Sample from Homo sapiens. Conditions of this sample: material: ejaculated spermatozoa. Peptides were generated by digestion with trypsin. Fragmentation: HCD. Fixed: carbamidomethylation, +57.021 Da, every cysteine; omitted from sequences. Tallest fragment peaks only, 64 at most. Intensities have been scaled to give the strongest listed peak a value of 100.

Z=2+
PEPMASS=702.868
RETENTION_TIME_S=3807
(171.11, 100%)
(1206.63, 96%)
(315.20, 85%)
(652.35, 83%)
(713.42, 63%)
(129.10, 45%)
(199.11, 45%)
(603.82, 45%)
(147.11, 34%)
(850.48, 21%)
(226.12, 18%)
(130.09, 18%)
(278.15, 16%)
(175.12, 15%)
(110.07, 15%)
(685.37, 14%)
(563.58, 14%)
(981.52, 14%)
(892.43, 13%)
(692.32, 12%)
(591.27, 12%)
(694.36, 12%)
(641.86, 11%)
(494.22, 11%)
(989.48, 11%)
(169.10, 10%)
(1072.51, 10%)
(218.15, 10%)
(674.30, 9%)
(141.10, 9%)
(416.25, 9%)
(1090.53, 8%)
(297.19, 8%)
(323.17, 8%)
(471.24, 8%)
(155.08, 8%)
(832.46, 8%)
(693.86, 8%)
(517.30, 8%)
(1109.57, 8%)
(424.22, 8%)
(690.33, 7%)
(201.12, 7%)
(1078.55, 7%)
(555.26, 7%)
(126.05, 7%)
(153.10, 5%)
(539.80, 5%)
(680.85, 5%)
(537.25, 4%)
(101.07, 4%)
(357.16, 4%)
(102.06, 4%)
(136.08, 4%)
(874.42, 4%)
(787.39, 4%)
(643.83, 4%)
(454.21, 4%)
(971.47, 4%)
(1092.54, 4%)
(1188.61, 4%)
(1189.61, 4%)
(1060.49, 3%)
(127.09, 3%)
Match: TPPQMHPVTTPAK (near certain)
Chemical formula: C62H101N17O18S
Theoretical neutral mass: 1403.7231 Da
Cleavages seen: 11 of 12
Protein: IQ domain-containing protein N (IQCN, Q9H0B3)
Residues: 453-465
Species: Homo sapiens
Residues the ladder does not order: P7-V8
Fragment annotation: 101.07 = immonium Q | 110.07 = immonium H | 129.10 = y1-H2O | 130.09 = y1-NH3 | 141.10 = internal-PA-CO | 147.11 = y1 | 169.10 = internal-PA | 171.11 = a2 | 199.11 = b2 | 201.12 = y2-NH3 | 218.15 = y2 | 226.12 = internal-PQ | 278.15 = b3-H2O | 297.19 = y3-H2O | 315.20 = y3 | 323.17 = internal-PPQ | 357.16 = internal-PQM | 416.25 = y4 | 424.22 = b4 | 454.21 = internal-PPQM | 494.22 = internal-PQMH | 517.30 = y5 | 537.25 = b5-H2O | 555.26 = b5 | 591.27 = internal-PPQMH | 603.82 = y11^2+ | 643.83 = y12-NH3^2+ | 652.35 = y12^2+ | 674.30 = b6-H2O | 692.32 = b6 | 693.86 = parent-H2O^2+ | 694.36 = parent-NH3^2+ | 713.42 = y7 | 832.46 = y8-H2O | 850.48 = y8 | 971.47 = b9-H2O | 981.52 = y9 | 989.48 = b9 | 1072.51 = b10-H2O | 1090.53 = b10 | 1092.54 = y10-NH3 | 1109.57 = y10 | 1188.61 = y11-H2O | 1189.61 = y11-H2O iso1 | 1206.63 = y11